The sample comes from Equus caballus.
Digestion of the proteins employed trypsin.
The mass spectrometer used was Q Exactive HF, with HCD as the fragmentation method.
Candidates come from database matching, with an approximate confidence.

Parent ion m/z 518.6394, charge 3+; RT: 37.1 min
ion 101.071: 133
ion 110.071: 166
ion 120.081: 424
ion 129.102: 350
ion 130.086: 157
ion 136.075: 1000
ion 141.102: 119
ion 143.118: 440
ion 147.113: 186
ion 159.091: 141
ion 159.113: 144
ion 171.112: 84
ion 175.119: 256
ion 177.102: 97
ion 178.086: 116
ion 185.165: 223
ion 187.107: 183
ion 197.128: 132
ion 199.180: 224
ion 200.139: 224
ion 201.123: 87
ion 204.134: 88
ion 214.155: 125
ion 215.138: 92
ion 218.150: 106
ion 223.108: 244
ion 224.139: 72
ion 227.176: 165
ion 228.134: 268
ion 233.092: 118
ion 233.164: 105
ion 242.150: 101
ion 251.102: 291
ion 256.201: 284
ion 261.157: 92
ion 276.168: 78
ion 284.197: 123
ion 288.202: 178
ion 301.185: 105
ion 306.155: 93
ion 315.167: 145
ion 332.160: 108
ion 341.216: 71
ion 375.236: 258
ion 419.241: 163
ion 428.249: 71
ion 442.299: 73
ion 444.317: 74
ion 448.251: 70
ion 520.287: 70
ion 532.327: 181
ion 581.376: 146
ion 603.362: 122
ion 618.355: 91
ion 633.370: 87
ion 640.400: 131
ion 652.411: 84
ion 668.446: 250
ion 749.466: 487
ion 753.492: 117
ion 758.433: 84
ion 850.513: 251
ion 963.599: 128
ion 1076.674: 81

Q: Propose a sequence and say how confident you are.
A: YSVQLLTPAHLLAK - 99%

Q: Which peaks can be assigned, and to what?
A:
immonium Q 101.07
immonium H 110.07
y1-H2O 129.10
y1-NH3 130.09
immonium Y 136.08
y1 147.11
y2-H2O 200.14
y2-NH3 201.12
y2 218.15
a2 223.11
b2-H2O 233.09
b2 251.10
internal-PAH 306.16
internal-SVQ 315.17
b3-H2O 332.16
internal-VQL 341.22
y7^2+ 375.24
internal-PAHL 419.24
internal-SVQL 428.25
y4 444.32
internal-PAHLL 532.33
y5 581.38
internal-PAHLLA 603.36
y6 652.41
y7 749.47
y8 850.51
y9 963.60
y10 1076.67

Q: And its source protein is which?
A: RuvB-like helicase (RUVBL1, A0A9L0R5U3), residues 381 to 394.

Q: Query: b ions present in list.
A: b2.